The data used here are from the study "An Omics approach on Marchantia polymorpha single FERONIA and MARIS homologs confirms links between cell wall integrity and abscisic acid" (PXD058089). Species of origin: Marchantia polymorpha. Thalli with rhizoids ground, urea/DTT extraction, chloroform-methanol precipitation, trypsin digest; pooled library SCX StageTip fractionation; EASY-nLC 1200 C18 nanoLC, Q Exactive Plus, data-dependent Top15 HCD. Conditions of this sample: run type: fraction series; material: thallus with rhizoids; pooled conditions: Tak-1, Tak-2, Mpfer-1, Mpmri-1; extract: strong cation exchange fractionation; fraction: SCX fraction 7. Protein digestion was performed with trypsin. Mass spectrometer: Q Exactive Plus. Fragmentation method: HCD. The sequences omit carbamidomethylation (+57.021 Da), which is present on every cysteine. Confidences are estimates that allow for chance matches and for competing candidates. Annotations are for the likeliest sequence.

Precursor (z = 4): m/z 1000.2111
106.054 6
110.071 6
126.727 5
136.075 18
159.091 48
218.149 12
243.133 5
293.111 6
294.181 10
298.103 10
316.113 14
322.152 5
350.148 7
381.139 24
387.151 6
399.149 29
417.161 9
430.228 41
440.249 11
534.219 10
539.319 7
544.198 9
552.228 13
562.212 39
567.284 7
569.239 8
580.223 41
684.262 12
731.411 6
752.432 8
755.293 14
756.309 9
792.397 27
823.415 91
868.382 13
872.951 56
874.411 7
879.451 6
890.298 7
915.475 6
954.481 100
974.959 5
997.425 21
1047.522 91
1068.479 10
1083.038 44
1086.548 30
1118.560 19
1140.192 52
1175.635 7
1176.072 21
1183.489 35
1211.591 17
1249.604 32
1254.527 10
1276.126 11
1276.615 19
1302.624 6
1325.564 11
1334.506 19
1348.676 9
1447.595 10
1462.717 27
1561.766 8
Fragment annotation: 218.149 is y2 +AK, 430.228 is y4 +PD, 567.284 is y5 +H, 792.397 is y7 +PQ, 823.415 is y14^2, 872.951 is y15^2 +V, 954.481 is y16^2 +Y, 1047.522 is y17^2 +W, 1083.038 is y18^2 +A, 1118.560 is y19^2 +A, 1176.072 is y20^2 +D, 1211.591 is y21^2 +A, 1140.192 is y30^3, 316.113 is b3 +EEG, 417.161 is b4 +T, 580.223 is b5 +Y, 1334.506 is b12, 1447.595 is b13 +I, 298.103 is b3-H2O, 399.149 is b4-H2O, 562.212 is b5-H2O, 756.309 is b7-H2O, 552.228 is a5, 243.133 is IE internal, 294.181 is PPV internal, 322.152 is WY-CO internal, 350.148 is WY internal, 387.151 is EADA internal, 569.239 is PPVCD internal, 684.262 is PPVCDD internal, 110.071 is immonium H, 136.075 is immonium Y, 159.091 is immonium W
Best candidate: EEGTYPPVCDDAIEADAAWYVPMRPCIVPQHPDAK
How sure: secure, 99%
Molecular formula: C176H261N45O56S3 | Monoisotopic mass: 3996.8121 Da | Error: +0.8 ppm | Share of listed intensity explained: 70% | Cleavages seen: 17 of 34 | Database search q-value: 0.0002 | From protein: Methyltransferase (AXG93_3791s1070, A0A176WNM5) | Protein's organism: Marchantia polymorpha | Precursor neutral mass: 3996.815 Da | Residues the ladder does not order: E1-G3, P6-A12, P22-V28, P29-Q30, P32-D33, A34-K35